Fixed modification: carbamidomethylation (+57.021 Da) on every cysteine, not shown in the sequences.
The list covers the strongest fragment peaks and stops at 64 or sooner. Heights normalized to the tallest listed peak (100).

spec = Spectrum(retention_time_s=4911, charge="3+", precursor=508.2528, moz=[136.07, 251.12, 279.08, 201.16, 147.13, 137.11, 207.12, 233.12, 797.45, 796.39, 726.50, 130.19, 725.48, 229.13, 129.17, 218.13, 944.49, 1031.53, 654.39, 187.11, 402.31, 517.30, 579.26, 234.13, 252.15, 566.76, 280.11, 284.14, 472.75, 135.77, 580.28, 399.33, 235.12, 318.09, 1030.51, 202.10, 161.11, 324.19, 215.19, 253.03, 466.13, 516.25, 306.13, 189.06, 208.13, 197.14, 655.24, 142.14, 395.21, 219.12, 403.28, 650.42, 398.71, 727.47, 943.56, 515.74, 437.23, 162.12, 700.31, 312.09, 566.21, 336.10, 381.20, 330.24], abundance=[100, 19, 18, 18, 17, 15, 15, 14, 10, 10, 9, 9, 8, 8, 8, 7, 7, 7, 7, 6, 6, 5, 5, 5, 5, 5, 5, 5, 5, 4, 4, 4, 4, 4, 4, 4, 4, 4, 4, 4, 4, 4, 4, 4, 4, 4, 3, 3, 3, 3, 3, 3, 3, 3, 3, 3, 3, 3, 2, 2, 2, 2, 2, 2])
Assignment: YDLTSFAAHDALAK - high, 99%
Elemental formula: C69H103N17O22
Mass error: -6.4 ppm
Backbone bonds with an ion: 10 of 13
Taxon: Prymnesium parvum
Assigned peaks:
147.13  y1 +K
218.13  y2 +A
402.31  y4 +AL
517.30  y5 +D
654.39  y6 +H
725.48  y7 +A
796.39  y8 +A
398.71  y8^2
943.56  y9 +F
1030.51  y10 +S
515.74  y10^2
279.08  b2 +YD
130.19  y1-17
201.16  y2-17
251.12  a2
136.07  Y immonium
655.24  y6 13C

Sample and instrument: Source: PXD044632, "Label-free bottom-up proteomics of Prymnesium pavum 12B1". Derived from Prymnesium parvum. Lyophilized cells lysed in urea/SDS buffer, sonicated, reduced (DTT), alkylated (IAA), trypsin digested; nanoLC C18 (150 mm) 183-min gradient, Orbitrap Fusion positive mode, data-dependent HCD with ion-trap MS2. Experimental condition: strain: 12B1; material: lyophilized cell pellet; extract: tryptic peptides (urea/SDS lysate). Digestion was done with trypsin. Fragmentation by HCD; spectra measured on Orbitrap Fusion. Low-resolution MS/MS; allow 0.5 m/z on fragment masses.